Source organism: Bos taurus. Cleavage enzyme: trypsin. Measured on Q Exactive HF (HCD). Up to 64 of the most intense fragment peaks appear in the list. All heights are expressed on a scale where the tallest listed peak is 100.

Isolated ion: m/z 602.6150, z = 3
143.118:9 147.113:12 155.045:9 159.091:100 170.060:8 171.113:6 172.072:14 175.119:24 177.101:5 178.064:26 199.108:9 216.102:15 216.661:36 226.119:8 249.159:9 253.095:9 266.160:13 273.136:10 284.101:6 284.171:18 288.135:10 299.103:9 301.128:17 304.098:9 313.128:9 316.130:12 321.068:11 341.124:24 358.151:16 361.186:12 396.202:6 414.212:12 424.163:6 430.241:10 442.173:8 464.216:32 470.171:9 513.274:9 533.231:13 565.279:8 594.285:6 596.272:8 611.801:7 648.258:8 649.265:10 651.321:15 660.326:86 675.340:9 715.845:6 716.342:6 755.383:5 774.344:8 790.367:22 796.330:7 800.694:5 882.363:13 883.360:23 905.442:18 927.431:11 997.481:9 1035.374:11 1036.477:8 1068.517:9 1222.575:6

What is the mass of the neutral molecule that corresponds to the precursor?
Computed: 1804.823 Da. Method: (m/z − 1.00728) × 3.

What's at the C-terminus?
Lysine (K)

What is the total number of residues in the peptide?
15 residues long.

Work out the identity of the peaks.
147.113 y1; 155.045 b2-17; 159.091 imm. W; 172.072 b2; 266.160 y2-18; 284.171 y2; 341.124 b3-17; 358.151 b3; 470.171 b4-17; 513.274 y4; 611.801 y10(2+); 651.321 y11-18(2+); 660.326 y11(2+); 715.845 y12-18(2+); 716.342 y12-18(2+) isotope; 755.383 y6; 997.481 y8

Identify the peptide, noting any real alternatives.
- GNWEPPQNQNQTQHK | very high
Likely interfering peptide: C[Carbamidomethyl]C[Carbamidomethyl]SFDGDADR, charge 2, m/z 601.71; its peaks: 175.119 y1; 321.068 b2; 361.186 y3; 533.231 y5; 648.258 y6; 882.363 y8